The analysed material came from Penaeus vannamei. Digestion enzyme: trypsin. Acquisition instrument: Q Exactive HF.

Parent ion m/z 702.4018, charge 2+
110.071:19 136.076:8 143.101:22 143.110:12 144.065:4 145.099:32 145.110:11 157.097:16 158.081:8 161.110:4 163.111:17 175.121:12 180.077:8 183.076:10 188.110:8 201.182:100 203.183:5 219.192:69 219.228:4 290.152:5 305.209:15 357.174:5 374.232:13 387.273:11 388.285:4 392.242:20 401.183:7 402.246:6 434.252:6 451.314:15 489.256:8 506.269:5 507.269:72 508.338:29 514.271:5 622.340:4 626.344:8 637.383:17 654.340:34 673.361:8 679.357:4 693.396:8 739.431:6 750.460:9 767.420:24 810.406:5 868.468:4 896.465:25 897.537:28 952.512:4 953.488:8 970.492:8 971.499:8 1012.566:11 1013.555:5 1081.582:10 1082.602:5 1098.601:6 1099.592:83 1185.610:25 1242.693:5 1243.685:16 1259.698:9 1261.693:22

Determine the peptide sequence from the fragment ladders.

The precursor appears at m/z 702.4018 with charge 2+; its neutral mass is 1402.789 Da.

y ions in order from the C-terminus, measured from water plus a proton (19.018):
y1 451.314: +432.296 = K(+304.21)
y2 508.338: +57.024 = G
y3 637.383: +129.045 = E
y4 750.460: +113.077 = L/I
y5 897.537: +147.077 = F
y6 1012.566: +115.029 = D
Final y -> MH+: 391.23 = S with the terminal +304.21

The b-ion series, read from the N-terminus, with a start of 1.007 (one proton):
b1 392.242: +391.235 = S with the terminal +304.21
b2 507.269: +115.027 = D
b3 654.340: +147.071 = F
b4 767.420: +113.080 = L/I
b5 896.465: +129.045 = E
b6 953.488: +57.023 = G
From the final b ion to the whole peptide (MH+ minus water): 432.30 = K(+304.21)

Peptide match [iTRAQ8plex]-SDFLEGK[iTRAQ8plex]; calc. mass 1402.792 Da. The ladders do not distinguish L from I.

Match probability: 0.99
Fragment assignments: b1+ 392.24, y1+ 451.31, b2-H2O+ 489.26, b2+ 507.27, y2+ 508.34, a3+ 626.34, y3+ 637.38, b3+ 654.34, parent-H2O++ 693.40, a4+ 739.43, y4+ 750.46, b4+ 767.42, a5+ 868.47, b5+ 896.47, y5+ 897.54, b6+ 953.49, y6+ 1012.57